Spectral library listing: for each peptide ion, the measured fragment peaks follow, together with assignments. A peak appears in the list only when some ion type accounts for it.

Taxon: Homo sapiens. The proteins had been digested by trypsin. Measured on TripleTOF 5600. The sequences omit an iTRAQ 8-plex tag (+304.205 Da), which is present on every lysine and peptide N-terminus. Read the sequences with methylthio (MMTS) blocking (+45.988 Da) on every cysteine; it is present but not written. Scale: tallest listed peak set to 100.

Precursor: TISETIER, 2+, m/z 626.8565
[175.118,11.2] y1, [304.164,2.1] y2, [305.214,1.5] intact tag, [400.223,1.5] y3-NH3, [406.264,2.6] b1
[491.353,1.0] a2, [518.296,6.3] y4, [519.337,1.7] b2, [606.369,1.9] b3, [647.346,1.3] y5
[734.375,7.1] y6, [735.419,3.1] b4, [836.464,3.8] b5, [847.455,4.1] y7, [1078.606,3.3] b7
[1252.705,100.0] precursor
Posterior probability: 99%

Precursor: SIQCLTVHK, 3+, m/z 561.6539
[101.071,7.8] imm Q, [110.072,55.9] imm H, [305.211,24.4] intact tag, [392.244,44.3] b1, [451.317,100.0] y1
[588.378,45.2] y2, [633.386,57.7] b3, [782.383,38.8] b4, [788.498,14.6] y4, [895.466,13.7] b5
[978.508,29.2] b6-H2O, [1077.565,10.7] b7-H2O
Posterior probability: 99%

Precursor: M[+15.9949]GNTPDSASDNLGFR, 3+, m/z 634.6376
[157.110,31.6] y1-H2O, [175.119,100.0] y1, [379.216,42.1] y3, [452.246,63.1] b1, [606.346,26.3] y5
[623.322,44.5] b3, [724.366,94.7] b4, [879.429,16.1] y8, [966.472,34.7] y9, [1178.540,44.9] y11
Posterior probability: 99%